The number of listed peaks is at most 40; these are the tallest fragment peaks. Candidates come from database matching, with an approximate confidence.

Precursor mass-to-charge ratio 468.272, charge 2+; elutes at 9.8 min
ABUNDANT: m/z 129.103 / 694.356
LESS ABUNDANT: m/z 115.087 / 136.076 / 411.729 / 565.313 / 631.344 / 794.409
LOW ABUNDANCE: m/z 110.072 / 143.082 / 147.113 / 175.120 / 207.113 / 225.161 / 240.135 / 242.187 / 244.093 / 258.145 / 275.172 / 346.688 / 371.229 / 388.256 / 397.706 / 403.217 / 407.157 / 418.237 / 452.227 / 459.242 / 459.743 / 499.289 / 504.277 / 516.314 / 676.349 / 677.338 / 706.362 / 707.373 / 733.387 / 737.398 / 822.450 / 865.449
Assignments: 175.120 y1 +R, 452.227 y3 +NY, 565.313 y4 +L, 694.356 y5 +E, 822.450 y6 +K, 411.729 y6^2+, 242.187 b2 +LK, 371.229 b3 +E, 676.349 y5-18, 403.217 y6-17^2+, 225.161 b2-17, 240.135 int(KE-18), 258.145 int(KE), 136.076 imm(Y)
Sequences that fit:
1. LKELNYR (0.95)
Monoisotopic mass: 934.5236 Da
Taxon: Acididesulfobacillus acetoxydans
Measured neutral mass: 934.529 Da
Residues whose order the peaks leave open: N5-Y6

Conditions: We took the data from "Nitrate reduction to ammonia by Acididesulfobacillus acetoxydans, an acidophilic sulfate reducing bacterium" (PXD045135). Sample source (organism): Acididesulfobacillus acetoxydans. Recorded for this sample: strain: DSM 29876; material: cells; medium: anoxic basal medium with glycerol and yeast extract; time: mid-exponential phase; treatment: sulfate as electron acceptor (20 mM sulfate). The enzyme used for digestion was trypsin. The fragmentation method was HCD, and the measurements were made on Orbitrap Exploris 480.